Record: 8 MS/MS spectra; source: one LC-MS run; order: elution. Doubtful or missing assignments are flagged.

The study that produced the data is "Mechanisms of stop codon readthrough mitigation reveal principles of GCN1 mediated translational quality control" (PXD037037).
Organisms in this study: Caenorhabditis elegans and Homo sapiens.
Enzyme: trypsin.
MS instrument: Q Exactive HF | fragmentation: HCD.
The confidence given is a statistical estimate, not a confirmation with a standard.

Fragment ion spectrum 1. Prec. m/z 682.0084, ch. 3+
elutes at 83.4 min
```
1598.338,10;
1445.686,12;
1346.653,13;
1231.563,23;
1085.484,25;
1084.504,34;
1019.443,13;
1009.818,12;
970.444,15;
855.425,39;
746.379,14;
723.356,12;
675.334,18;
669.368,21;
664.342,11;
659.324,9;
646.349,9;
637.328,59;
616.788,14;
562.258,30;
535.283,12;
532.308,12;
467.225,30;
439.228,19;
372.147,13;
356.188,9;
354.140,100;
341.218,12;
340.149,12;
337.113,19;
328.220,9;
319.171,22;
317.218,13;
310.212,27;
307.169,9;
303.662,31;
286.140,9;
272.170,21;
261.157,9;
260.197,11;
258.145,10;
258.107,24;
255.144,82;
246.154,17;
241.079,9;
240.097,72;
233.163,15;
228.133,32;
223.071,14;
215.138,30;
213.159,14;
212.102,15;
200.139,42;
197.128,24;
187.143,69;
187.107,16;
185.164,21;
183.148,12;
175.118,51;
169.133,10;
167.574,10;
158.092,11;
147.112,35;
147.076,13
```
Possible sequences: {"EQNLITLFNDGEHSQGLK via the M+1 peak": "near certain"}
Marked peaks:
```
1598.338,10 = unassigned;
1445.686,12 = y13;
1346.653,13 = unassigned;
1231.563,23 = y11;
1085.484,25 = unassigned;
1084.504,34 = y10;
1019.443,13 = unassigned;
1009.818,12 = unassigned;
970.444,15 = y9;
855.425,39 = y8;
746.379,14 = unassigned;
723.356,12 = y13 2+;
675.334,18 = unassigned;
669.368,21 = y6;
664.342,11 = unassigned;
659.324,9 = unassigned;
646.349,9 = unassigned;
637.328,59 = unassigned;
616.788,14 = unassigned;
562.258,30 = unassigned;
535.283,12 = unassigned;
532.308,12 = y5;
467.225,30 = b4-H2O;
439.228,19 = unassigned;
372.147,13 = b3;
356.188,9 = unassigned;
354.140,100 = b3-H2O;
341.218,12 = internal-NLI;
340.149,12 = unassigned;
337.113,19 = unassigned;
328.220,9 = internal-LIT;
319.171,22 = unassigned;
317.218,13 = y3;
310.212,27 = internal-LIT-H2O;
307.169,9 = unassigned;
303.662,31 = unassigned;
286.140,9 = unassigned;
272.170,21 = unassigned;
261.157,9 = unassigned;
260.197,11 = y2;
258.145,10 = y5-NH3 2+;
258.107,24 = b2;
255.144,82 = unassigned;
246.154,17 = unassigned;
241.079,9 = b2-NH3;
240.097,72 = b2-H2O;
233.163,15 = unassigned;
228.133,32 = unassigned;
223.071,14 = unassigned;
215.138,30 = unassigned;
213.159,14 = unassigned;
212.102,15 = unassigned;
200.139,42 = unassigned;
197.128,24 = unassigned;
187.143,69 = unassigned;
187.107,16 = unassigned;
185.164,21 = unassigned;
183.148,12 = unassigned;
175.118,51 = unassigned;
169.133,10 = unassigned;
167.574,10 = unassigned;
158.092,11 = unassigned;
147.112,35 = y1;
147.076,13 = unassigned
```

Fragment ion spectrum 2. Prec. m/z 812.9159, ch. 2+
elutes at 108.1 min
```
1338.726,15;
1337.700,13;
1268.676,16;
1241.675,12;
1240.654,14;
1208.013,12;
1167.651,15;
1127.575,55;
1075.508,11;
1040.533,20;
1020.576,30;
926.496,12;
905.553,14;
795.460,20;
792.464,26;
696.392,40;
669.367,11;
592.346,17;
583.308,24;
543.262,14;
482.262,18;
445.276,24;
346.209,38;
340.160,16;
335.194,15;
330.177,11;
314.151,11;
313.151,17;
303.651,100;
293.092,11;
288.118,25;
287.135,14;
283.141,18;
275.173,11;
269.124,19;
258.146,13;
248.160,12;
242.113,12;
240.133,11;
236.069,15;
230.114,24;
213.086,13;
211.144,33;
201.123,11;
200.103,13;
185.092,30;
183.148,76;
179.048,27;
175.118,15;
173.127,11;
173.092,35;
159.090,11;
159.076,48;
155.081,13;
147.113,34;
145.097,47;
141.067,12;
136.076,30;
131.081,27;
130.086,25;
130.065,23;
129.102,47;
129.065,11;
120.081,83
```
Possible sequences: {"TADPLSNMVLTFSTK": "near certain"}
Marked peaks:
```
1338.726,15 = unassigned;
1337.700,13 = y12;
1268.676,16 = unassigned;
1241.675,12 = unassigned;
1240.654,14 = y11;
1208.013,12 = unassigned;
1167.651,15 = unassigned;
1127.575,55 = y10;
1075.508,11 = unassigned;
1040.533,20 = y9;
1020.576,30 = unassigned;
926.496,12 = y8;
905.553,14 = unassigned;
795.460,20 = y7;
792.464,26 = unassigned;
696.392,40 = y6;
669.367,11 = y12 2+;
592.346,17 = unassigned;
583.308,24 = y5;
543.262,14 = internal-PLSNM;
482.262,18 = y4;
445.276,24 = unassigned;
346.209,38 = unassigned;
340.160,16 = unassigned;
335.194,15 = y3;
330.177,11 = unassigned;
314.151,11 = unassigned;
313.151,17 = unassigned;
303.651,100 = unassigned;
293.092,11 = unassigned;
288.118,25 = b3;
287.135,14 = unassigned;
283.141,18 = unassigned;
275.173,11 = unassigned;
269.124,19 = unassigned;
258.146,13 = unassigned;
248.160,12 = y2;
242.113,12 = unassigned;
240.133,11 = unassigned;
236.069,15 = unassigned;
230.114,24 = unassigned;
213.086,13 = unassigned;
211.144,33 = unassigned;
201.123,11 = unassigned;
200.103,13 = unassigned;
185.092,30 = unassigned;
183.148,76 = unassigned;
179.048,27 = unassigned;
175.118,15 = unassigned;
173.127,11 = unassigned;
173.092,35 = b2;
159.090,11 = unassigned;
159.076,48 = unassigned;
155.081,13 = b2-H2O;
147.113,34 = y1;
145.097,47 = a2;
141.067,12 = unassigned;
136.076,30 = unassigned;
131.081,27 = unassigned;
130.086,25 = y1-NH3;
130.065,23 = unassigned;
129.102,47 = y1-H2O;
129.065,11 = unassigned;
120.081,83 = F immonium
```

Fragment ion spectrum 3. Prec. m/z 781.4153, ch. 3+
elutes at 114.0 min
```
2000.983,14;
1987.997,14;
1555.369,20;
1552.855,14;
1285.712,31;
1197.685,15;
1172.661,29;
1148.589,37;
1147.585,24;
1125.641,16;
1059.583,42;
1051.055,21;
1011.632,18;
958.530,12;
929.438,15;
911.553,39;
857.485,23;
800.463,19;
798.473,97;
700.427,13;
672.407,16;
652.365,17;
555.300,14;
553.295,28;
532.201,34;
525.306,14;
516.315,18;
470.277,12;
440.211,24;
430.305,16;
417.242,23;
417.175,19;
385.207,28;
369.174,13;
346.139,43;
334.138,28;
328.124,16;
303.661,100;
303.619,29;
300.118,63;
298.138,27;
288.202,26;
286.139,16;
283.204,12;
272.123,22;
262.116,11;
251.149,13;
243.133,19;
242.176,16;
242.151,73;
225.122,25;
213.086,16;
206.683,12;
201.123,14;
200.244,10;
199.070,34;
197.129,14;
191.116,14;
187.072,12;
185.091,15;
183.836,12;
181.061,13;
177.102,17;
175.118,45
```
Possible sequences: {"LQYSDALEHLLTTGQGVVLER": "near certain"}
Marked peaks:
```
2000.983,14 = unassigned;
1987.997,14 = unassigned;
1555.369,20 = unassigned;
1552.855,14 = unassigned;
1285.712,31 = unassigned;
1197.685,15 = unassigned;
1172.661,29 = y11;
1148.589,37 = unassigned;
1147.585,24 = unassigned;
1125.641,16 = unassigned;
1059.583,42 = y10;
1051.055,21 = y19 2+;
1011.632,18 = unassigned;
958.530,12 = y9;
929.438,15 = unassigned;
911.553,39 = unassigned;
857.485,23 = y8;
800.463,19 = y7;
798.473,97 = unassigned;
700.427,13 = unassigned;
672.407,16 = y6;
652.365,17 = unassigned;
555.300,14 = unassigned;
553.295,28 = unassigned;
532.201,34 = unassigned;
525.306,14 = unassigned;
516.315,18 = y4;
470.277,12 = unassigned;
440.211,24 = unassigned;
430.305,16 = unassigned;
417.242,23 = y3;
417.175,19 = unassigned;
385.207,28 = unassigned;
369.174,13 = unassigned;
346.139,43 = unassigned;
334.138,28 = unassigned;
328.124,16 = unassigned;
303.661,100 = unassigned;
303.619,29 = unassigned;
300.118,63 = unassigned;
298.138,27 = unassigned;
288.202,26 = unassigned;
286.139,16 = unassigned;
283.204,12 = unassigned;
272.123,22 = unassigned;
262.116,11 = unassigned;
251.149,13 = unassigned;
243.133,19 = unassigned;
242.176,16 = unassigned;
242.151,73 = b2;
225.122,25 = b2-NH3;
213.086,16 = unassigned;
206.683,12 = unassigned;
201.123,14 = unassigned;
200.244,10 = unassigned;
199.070,34 = unassigned;
197.129,14 = unassigned;
191.116,14 = unassigned;
187.072,12 = unassigned;
185.091,15 = unassigned;
183.836,12 = unassigned;
181.061,13 = unassigned;
177.102,17 = unassigned;
175.118,45 = y1
```

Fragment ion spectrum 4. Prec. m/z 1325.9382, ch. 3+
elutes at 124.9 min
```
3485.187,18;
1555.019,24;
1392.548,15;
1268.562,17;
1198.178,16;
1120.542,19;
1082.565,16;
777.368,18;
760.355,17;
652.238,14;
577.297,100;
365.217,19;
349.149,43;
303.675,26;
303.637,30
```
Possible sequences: {"NAYLSDLLPENISGSQQNN[Deamidated]DLDASSEDFSGTLPDFAK via the M+2 peak": "long shot", "NAYLSDLLPENISGSQQN[Deamidated]NDLDASSEDFSGTLPDFAK via the M+2 peak": "long shot", "NAYLSDLLPEN[Deamidated]ISGSQQNNDLDASSEDFSGTLPDFAK via the M+2 peak": "long shot"}
Marked peaks for the first candidate:
```
3485.187,18 = unassigned;
1555.019,24 = unassigned;
1392.548,15 = unassigned;
1268.562,17 = unassigned;
1198.178,16 = unassigned;
1120.542,19 = unassigned;
1082.565,16 = unassigned;
777.368,18 = b7;
760.355,17 = b7-NH3;
652.238,14 = unassigned;
577.297,100 = y5;
365.217,19 = y3;
349.149,43 = b3;
303.675,26 = unassigned;
303.637,30 = unassigned
```

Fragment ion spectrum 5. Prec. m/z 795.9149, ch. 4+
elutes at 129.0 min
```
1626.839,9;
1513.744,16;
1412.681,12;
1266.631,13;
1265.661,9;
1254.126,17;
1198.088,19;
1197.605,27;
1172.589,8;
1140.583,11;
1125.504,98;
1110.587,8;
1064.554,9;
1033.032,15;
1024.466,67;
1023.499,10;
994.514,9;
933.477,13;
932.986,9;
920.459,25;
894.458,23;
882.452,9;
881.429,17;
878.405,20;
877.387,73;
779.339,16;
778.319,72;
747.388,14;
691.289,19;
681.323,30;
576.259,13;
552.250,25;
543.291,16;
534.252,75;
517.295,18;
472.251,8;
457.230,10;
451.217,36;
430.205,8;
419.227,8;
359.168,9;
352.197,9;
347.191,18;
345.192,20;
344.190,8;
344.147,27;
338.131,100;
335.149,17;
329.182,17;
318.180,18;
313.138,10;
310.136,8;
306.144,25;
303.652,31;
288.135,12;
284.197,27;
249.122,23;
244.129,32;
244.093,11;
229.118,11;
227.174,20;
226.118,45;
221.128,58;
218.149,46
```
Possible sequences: {"AATFGLILDDVSLTHLTFGK[Carbamidomethyl]EFTEAVEAK": "likely"}
Marked peaks:
```
1626.839,9 = y14;
1513.744,16 = y13;
1412.681,12 = unassigned;
1266.631,13 = unassigned;
1265.661,9 = unassigned;
1254.126,17 = y22 2+;
1198.088,19 = unassigned;
1197.605,27 = y21 2+;
1172.589,8 = unassigned;
1140.583,11 = unassigned;
1125.504,98 = unassigned;
1110.587,8 = unassigned;
1064.554,9 = unassigned;
1033.032,15 = y18 2+;
1024.466,67 = unassigned;
1023.499,10 = y9;
994.514,9 = unassigned;
933.477,13 = unassigned;
932.986,9 = y16 2+;
920.459,25 = unassigned;
894.458,23 = y8;
882.452,9 = y15 2+;
881.429,17 = unassigned;
878.405,20 = unassigned;
877.387,73 = unassigned;
779.339,16 = unassigned;
778.319,72 = unassigned;
747.388,14 = y7;
691.289,19 = unassigned;
681.323,30 = unassigned;
576.259,13 = unassigned;
552.250,25 = unassigned;
543.291,16 = b6-H2O;
534.252,75 = unassigned;
517.295,18 = y5;
472.251,8 = unassigned;
457.230,10 = internal-ILDD;
451.217,36 = unassigned;
430.205,8 = b5-H2O;
419.227,8 = internal-TFGL;
359.168,9 = unassigned;
352.197,9 = internal-LTH;
347.191,18 = y3;
345.192,20 = unassigned;
344.190,8 = unassigned;
344.147,27 = internal-LDD;
338.131,100 = unassigned;
335.149,17 = unassigned;
329.182,17 = y3-H2O;
318.180,18 = internal-FGL;
313.138,10 = unassigned;
310.136,8 = unassigned;
306.144,25 = internal-TFG;
303.652,31 = unassigned;
288.135,12 = internal-TFG-H2O;
284.197,27 = internal-GLI;
249.122,23 = unassigned;
244.129,32 = b3;
244.093,11 = unassigned;
229.118,11 = unassigned;
227.174,20 = unassigned;
226.118,45 = b3-H2O;
221.128,58 = unassigned;
218.149,46 = y2
```

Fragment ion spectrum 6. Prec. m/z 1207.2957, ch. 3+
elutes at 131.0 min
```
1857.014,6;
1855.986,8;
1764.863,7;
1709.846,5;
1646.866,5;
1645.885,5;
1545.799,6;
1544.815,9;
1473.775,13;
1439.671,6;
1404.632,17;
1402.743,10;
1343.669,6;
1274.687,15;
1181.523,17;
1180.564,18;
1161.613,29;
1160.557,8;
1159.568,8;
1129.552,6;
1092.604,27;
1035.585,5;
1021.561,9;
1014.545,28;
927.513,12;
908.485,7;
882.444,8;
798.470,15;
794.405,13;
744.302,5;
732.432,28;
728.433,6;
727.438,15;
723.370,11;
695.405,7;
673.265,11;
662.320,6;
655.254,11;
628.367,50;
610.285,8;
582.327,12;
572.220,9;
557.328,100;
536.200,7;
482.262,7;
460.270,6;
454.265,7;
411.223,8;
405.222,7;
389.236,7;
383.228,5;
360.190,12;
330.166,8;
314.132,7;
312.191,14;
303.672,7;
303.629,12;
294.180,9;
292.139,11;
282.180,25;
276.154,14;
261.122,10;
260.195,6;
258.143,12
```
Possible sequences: {"LK[Carbamidomethyl]PYVSYLAPESEETPLTAAQLFSEAVAPAIEK": "likely", "[Carbamidomethyl]-LKPYVSYLAPESEETPLTAAQLFSEAVAPAIEK": "long shot"}
The peaks do not settle the modification site.
Marked peaks for the first candidate:
```
1857.014,6 = unassigned;
1855.986,8 = y18;
1764.863,7 = b15;
1709.846,5 = unassigned;
1646.866,5 = unassigned;
1645.885,5 = y16;
1545.799,6 = unassigned;
1544.815,9 = y15;
1473.775,13 = y14;
1439.671,6 = unassigned;
1404.632,17 = unassigned;
1402.743,10 = y13;
1343.669,6 = unassigned;
1274.687,15 = y12;
1181.523,17 = unassigned;
1180.564,18 = unassigned;
1161.613,29 = y11;
1160.557,8 = unassigned;
1159.568,8 = unassigned;
1129.552,6 = unassigned;
1092.604,27 = b9;
1035.585,5 = unassigned;
1021.561,9 = b8;
1014.545,28 = y10;
927.513,12 = y9;
908.485,7 = b7;
882.444,8 = unassigned;
798.470,15 = y8;
794.405,13 = unassigned;
744.302,5 = unassigned;
732.432,28 = unassigned;
728.433,6 = unassigned;
727.438,15 = y7;
723.370,11 = internal-PYVSYL;
695.405,7 = unassigned;
673.265,11 = internal-PESEET;
662.320,6 = unassigned;
655.254,11 = unassigned;
628.367,50 = y6;
610.285,8 = internal-PYVSY;
582.327,12 = internal-PLTAAQ;
572.220,9 = internal-PESEE;
557.328,100 = y5;
536.200,7 = unassigned;
482.262,7 = unassigned;
460.270,6 = y4;
454.265,7 = internal-PLTAA;
411.223,8 = internal-LAPE;
405.222,7 = unassigned;
389.236,7 = y3;
383.228,5 = internal-PLTA;
360.190,12 = internal-PYV;
330.166,8 = unassigned;
314.132,7 = internal-PES;
312.191,14 = internal-TPL;
303.672,7 = unassigned;
303.629,12 = unassigned;
294.180,9 = internal-TPL-H2O;
292.139,11 = unassigned;
282.180,25 = b2-NH3;
276.154,14 = y2;
261.122,10 = internal-PY;
260.195,6 = unassigned;
258.143,12 = y2-H2O
```

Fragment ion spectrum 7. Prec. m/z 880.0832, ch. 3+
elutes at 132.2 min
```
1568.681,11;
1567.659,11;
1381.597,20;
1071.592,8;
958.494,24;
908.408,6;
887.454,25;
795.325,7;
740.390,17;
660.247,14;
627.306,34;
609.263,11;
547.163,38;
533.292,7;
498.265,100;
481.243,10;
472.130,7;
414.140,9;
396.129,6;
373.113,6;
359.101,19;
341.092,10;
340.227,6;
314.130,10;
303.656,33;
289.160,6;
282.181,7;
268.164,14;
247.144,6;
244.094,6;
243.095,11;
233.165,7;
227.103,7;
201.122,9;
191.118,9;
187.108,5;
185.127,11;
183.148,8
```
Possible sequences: {"C[Carbamidomethyl]Q[Ammonia-loss]SMGLLPTHASDWLAFIEPPER": "toss-up"}
Marked peaks:
```
1568.681,11 = unassigned;
1567.659,11 = b14;
1381.597,20 = b13;
1071.592,8 = y9;
958.494,24 = y8;
908.408,6 = unassigned;
887.454,25 = y7;
795.325,7 = unassigned;
740.390,17 = y6;
660.247,14 = b6;
627.306,34 = y5;
609.263,11 = internal-PTHASD;
547.163,38 = b5;
533.292,7 = unassigned;
498.265,100 = y4;
481.243,10 = y4-NH3;
472.130,7 = b4-H2O;
414.140,9 = unassigned;
396.129,6 = unassigned;
373.113,6 = unassigned;
359.101,19 = b3;
341.092,10 = b3-H2O;
340.227,6 = unassigned;
314.130,10 = unassigned;
303.656,33 = unassigned;
289.160,6 = unassigned;
282.181,7 = unassigned;
268.164,14 = unassigned;
247.144,6 = unassigned;
244.094,6 = unassigned;
243.095,11 = unassigned;
233.165,7 = unassigned;
227.103,7 = internal-EP;
201.122,9 = unassigned;
191.118,9 = unassigned;
187.108,5 = unassigned;
185.127,11 = internal-LA;
183.148,8 = unassigned
```

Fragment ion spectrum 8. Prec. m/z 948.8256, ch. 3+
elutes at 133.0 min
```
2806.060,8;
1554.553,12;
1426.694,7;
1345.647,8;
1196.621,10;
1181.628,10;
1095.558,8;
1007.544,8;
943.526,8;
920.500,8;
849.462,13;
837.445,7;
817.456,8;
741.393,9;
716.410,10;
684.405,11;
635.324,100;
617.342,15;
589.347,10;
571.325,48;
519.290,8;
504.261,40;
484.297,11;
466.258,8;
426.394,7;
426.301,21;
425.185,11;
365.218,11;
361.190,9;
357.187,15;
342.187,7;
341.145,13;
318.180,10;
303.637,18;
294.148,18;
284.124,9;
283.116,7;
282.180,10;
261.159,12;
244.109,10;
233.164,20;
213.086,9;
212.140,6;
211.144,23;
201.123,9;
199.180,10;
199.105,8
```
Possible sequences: {"FLWGIVTPLATAFGTSSSSATLPLMM[Oxidation]K via the M+1 peak": "very likely"}
Marked peaks:
```
2806.060,8 = unassigned;
1554.553,12 = unassigned;
1426.694,7 = y14;
1345.647,8 = unassigned;
1196.621,10 = unassigned;
1181.628,10 = unassigned;
1095.558,8 = unassigned;
1007.544,8 = y9;
943.526,8 = y9-CH4SO;
920.500,8 = y8;
849.462,13 = y7;
837.445,7 = unassigned;
817.456,8 = b7;
741.393,9 = unassigned;
716.410,10 = b6;
684.405,11 = unassigned;
635.324,100 = y5;
617.342,15 = b5;
589.347,10 = a5;
571.325,48 = y5-CH4SO;
519.290,8 = unassigned;
504.261,40 = b4;
484.297,11 = unassigned;
466.258,8 = unassigned;
426.394,7 = unassigned;
426.301,21 = unassigned;
425.185,11 = y3;
365.218,11 = unassigned;
361.190,9 = y3-CH4SO;
357.187,15 = unassigned;
342.187,7 = internal-PLM;
341.145,13 = unassigned;
318.180,10 = unassigned;
303.637,18 = unassigned;
294.148,18 = y2;
284.124,9 = unassigned;
283.116,7 = unassigned;
282.180,10 = internal-PLA;
261.159,12 = b2;
244.109,10 = internal-WG;
233.164,20 = a2;
213.086,9 = unassigned;
212.140,6 = unassigned;
211.144,23 = internal-PL;
201.123,9 = internal-VT;
199.180,10 = unassigned;
199.105,8 = internal-TP
```